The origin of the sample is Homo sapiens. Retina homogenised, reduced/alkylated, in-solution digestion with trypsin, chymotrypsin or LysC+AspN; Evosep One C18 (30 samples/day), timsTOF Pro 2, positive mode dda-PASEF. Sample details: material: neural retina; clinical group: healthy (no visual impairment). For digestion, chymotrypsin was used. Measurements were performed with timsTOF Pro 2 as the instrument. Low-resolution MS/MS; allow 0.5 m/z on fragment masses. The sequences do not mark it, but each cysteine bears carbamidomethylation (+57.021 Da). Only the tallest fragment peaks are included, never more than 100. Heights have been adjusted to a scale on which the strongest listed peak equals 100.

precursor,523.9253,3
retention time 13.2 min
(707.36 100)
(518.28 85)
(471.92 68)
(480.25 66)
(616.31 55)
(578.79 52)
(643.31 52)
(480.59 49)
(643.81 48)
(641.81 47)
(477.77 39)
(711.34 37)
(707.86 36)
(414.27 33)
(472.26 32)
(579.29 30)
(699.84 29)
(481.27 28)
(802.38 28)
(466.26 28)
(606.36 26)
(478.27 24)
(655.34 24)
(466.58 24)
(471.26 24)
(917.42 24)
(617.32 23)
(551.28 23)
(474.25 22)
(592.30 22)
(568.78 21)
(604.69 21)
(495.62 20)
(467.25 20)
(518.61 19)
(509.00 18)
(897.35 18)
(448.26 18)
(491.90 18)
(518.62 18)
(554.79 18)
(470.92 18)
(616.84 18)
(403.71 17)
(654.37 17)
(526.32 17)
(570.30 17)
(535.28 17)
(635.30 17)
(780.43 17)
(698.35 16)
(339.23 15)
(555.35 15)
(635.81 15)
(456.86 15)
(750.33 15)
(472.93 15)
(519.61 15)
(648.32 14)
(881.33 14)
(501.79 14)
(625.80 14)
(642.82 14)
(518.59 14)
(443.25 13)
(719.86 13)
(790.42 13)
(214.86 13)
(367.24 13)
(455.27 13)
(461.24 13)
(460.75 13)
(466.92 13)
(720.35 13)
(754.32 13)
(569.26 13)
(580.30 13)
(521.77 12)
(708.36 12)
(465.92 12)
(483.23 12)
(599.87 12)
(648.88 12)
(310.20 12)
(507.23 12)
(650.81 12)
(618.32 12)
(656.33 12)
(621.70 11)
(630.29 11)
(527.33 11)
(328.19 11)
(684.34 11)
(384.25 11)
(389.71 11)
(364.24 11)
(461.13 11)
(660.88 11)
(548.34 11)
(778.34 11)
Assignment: GVKESDWNQHKEL
Confidence: 99%
Modifications: none | Chemical formula: C68H104N20O23 | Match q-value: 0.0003 | Termini: one end was not made by the enzyme | Order not fixed by the main ion series: G1-V2, H10-K11
Assignments: 526.32 y4; 654.37 y5; 477.77 y7^2+; 535.28 y8^2+; 578.79 y9^2+; 643.31 y10^2+; 707.36 y11^2+; 471.92 y11^3+; 414.27 b4; 616.31 b6; 802.38 b7; 655.34 b11^2+; 719.86 b12^2+; 480.25 b12^3+; 518.28 precursor-18^3+